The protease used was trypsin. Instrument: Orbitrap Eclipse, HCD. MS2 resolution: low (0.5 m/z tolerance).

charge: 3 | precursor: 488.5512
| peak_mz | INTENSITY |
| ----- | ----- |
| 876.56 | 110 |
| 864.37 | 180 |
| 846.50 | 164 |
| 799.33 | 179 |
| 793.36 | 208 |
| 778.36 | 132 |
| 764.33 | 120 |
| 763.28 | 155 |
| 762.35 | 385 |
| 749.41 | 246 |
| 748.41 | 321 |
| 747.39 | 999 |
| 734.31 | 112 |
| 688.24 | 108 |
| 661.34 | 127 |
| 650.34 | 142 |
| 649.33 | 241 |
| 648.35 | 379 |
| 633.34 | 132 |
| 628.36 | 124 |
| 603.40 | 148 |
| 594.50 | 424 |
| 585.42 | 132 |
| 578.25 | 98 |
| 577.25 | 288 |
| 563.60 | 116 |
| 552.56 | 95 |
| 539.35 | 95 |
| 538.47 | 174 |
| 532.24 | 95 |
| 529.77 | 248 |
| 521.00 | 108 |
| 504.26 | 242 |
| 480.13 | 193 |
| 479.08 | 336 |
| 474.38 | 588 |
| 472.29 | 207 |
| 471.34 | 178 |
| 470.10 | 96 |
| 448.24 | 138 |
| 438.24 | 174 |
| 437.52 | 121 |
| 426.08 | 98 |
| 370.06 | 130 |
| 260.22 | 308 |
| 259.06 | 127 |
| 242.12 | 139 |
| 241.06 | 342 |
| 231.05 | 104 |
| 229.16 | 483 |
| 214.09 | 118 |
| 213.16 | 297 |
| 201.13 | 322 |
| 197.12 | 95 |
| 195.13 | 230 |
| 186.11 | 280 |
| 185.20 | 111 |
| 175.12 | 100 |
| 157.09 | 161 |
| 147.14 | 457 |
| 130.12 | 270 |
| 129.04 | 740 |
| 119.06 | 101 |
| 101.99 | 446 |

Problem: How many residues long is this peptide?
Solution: The peptide is 12 residues long.

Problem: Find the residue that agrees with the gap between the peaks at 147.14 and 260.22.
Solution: Peak-to-peak difference 113.08; matches leucine or isoleucine (L/I), residue mass 113.08.

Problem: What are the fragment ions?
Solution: 147.14 is y1+ +K; 260.22 is y2+ +I; 504.26 is y4+ +DE; 633.34 is y5+ +E; 762.35 is y6+ +E; 474.38 is y8++ +GK; 259.06 is b2+ +EE; 538.47 is b9++; 129.04 is y1-H2O+; 241.06 is b2-H2O+; 370.06 is b3-H2O+; 101.99 is a1+; 231.05 is a2+; 763.28 is y6+ 13C

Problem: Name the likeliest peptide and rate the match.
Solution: EEEEGKEEDEIK
Chance of being right: 0.99
Also possible: n/a

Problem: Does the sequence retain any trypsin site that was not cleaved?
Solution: 1 skipped, after K6.

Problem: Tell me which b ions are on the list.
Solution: b2 and b9.

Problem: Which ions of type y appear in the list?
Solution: y1, y2, y4, y5, y6 and y8.

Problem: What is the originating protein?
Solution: High mobility group nucleosome-binding domain-containing protein 5 (HMGN5, P82970), residues 258 to 269.